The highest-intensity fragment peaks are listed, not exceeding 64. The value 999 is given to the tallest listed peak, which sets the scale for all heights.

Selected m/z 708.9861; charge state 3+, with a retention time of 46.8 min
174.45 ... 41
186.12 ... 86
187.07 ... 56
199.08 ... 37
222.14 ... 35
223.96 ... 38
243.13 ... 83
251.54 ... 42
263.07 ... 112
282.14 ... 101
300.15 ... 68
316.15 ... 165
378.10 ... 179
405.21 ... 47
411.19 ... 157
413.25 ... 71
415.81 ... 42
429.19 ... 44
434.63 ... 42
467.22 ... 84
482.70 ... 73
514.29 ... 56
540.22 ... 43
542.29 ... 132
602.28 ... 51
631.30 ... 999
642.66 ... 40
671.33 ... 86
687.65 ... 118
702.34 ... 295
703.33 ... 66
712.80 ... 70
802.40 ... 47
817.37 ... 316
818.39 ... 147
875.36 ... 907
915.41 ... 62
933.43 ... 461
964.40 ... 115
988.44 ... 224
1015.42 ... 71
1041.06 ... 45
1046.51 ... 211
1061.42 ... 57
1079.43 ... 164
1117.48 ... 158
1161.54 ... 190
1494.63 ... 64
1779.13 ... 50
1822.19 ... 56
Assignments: y3 +TER (405.21), y5 +PE (631.30), y5++ (316.15), y6 +A (702.34), y7 +D (817.37), y8 +M(+15.99) (964.40), y8++ (482.70), y9 +D (1079.43), y9++ (540.22), b3 +K(+57.02)VQ (413.25), b4 +E (542.29), b5 +E (671.33), b7 +FD (933.43), b7++ (467.22), b8 +I (1046.51), b9 +D (1161.54), b12 +M(+15.99)DA (1494.63), y9-CH4SO (1015.42), y9-H2O (1061.42), b7-H2O (915.41), p-CH4SO+++ (687.65), internal DA (187.07), internal DM(+15.99) (263.07), internal DM(+15.99)D (378.10)
Likeliest peptide: K(+57.02)VQEEFDIDM(+15.99)DAPETER
Est. probability: 45%
Competing matches: (+57.02)-KVQEEFDIDM(+15.99)DAPETER, 40%
The peaks do not settle the modification site.
From protein: Calmodulin regulator protein PCP4 (PCP4, P48539)
Location: 25-41
Species: Homo sapiens

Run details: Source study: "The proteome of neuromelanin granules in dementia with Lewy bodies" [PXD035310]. Material from Homo sapiens was analysed. Exploratory study of the proteome of neuromelanin granules and the surrounding substantia nigra tissue, isolated by laser microdissection from post-mortem brains of dementia with Lewy bodies cases and healthy controls. Global label-free data-dependent proteomics was validated by targeted parallel reaction monitoring. Digestion protease: trypsin. Fragment spectra were generated by HCD and measured on Orbitrap Fusion Lumos.